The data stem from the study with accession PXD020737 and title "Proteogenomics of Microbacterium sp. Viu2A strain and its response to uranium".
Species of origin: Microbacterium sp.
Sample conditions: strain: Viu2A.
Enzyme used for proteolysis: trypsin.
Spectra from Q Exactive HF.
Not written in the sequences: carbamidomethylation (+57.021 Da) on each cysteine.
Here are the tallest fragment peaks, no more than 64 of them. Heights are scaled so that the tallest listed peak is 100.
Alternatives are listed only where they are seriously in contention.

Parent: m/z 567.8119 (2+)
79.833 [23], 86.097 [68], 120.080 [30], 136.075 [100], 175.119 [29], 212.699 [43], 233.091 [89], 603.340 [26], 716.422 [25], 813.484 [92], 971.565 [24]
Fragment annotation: 136.075 = Y immonium, 813.484 = y7, 233.091 = b2-H2O, 86.097 = L/I immonium, 175.119 = y1, 603.340 = y5, 716.422 = y6, 971.565 = y9
Best match: YSAPIDTVLR (very strong)
Mods: none
Formula: C51H83N13O16
Explained intensity: 82%
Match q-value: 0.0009
Measured neutral mass: 1133.609 Da